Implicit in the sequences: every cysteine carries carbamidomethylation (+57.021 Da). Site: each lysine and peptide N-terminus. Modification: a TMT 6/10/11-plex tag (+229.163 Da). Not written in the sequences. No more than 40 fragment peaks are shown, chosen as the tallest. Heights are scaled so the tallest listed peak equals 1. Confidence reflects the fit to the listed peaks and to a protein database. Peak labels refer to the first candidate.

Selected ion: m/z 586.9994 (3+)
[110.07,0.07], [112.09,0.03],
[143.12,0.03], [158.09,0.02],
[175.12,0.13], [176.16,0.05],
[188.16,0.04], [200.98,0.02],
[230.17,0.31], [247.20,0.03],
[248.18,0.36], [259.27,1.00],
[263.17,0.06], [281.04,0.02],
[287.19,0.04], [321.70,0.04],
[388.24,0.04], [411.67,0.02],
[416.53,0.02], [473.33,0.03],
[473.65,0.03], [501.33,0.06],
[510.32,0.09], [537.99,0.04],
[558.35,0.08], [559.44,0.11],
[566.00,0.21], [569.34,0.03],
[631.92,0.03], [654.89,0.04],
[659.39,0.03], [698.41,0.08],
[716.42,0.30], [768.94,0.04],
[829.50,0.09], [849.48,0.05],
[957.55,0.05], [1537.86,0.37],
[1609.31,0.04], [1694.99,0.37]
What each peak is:
y1 175.12
b1 287.19
b2 388.24
b3 501.33
b4 558.35
b5 659.39
b6 716.42
b7 829.50
b9 957.55
y1-NH3 158.09
y4-NH3 510.32
b6-H2O 698.41
a3 473.33
Imm-R-NH3 112.09
cleaved tag 230.17
Proposed peptide: GTLGTGLAGM(ox)QPVRR
Confidence: 0.99
Alternative assignments: nothing close
PTMs: oxidation on M10; Molecular formula: C71[13C]4H132N23[15N]O22S; Precursor error: -0.5 ppm; Taxon: Bacillus subtilis; Neutral mass: 1757.976 Da; Order taken from the database: A8-G9, M10-R14

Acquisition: Source species: Bacillus subtilis PY79. Experimental condition: strain: PY79; material: mature spores; extract: high pH reversed-phase peptide fraction; fraction: 8. Cleavage enzyme: trypsin. Spectra from Orbitrap Fusion.